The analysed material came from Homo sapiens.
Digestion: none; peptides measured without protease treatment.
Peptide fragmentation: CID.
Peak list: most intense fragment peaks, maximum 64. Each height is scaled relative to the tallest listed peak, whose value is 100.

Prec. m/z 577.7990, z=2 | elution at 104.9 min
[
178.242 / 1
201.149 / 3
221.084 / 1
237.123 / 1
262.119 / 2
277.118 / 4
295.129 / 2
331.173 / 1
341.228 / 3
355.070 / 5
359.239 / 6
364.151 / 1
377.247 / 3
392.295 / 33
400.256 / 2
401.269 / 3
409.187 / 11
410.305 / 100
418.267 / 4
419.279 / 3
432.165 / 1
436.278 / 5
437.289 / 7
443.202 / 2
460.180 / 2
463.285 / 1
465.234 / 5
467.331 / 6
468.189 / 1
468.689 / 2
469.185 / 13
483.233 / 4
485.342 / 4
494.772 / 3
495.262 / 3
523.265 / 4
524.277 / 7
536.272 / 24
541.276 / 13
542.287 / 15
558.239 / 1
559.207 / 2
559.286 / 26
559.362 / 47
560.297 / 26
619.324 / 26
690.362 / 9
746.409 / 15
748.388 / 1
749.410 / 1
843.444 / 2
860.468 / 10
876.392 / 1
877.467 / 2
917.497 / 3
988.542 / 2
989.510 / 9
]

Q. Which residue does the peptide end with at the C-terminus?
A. F (phenylalanine).

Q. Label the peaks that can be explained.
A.
* 295.129 = y2+
* 465.234 = y4+
* 536.272 = y5+
* 746.409 = y7+
* 262.119 = b2+
* 409.187 = b3+
* 619.324 = b5+
* 690.362 = b6+
* 860.468 = b8+
* 989.510 = b9+
* 277.118 = y2-H2O+
* 843.444 = b8-NH3+

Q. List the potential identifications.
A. NFFPIAGLEF
Confidence in the match: 0.99

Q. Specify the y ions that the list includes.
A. y2, y4, y5 and y7.

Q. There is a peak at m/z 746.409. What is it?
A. The ion at m/z 746.409 is y7+, corresponding to the last 7 residues (PIAGLEF), charge 1+.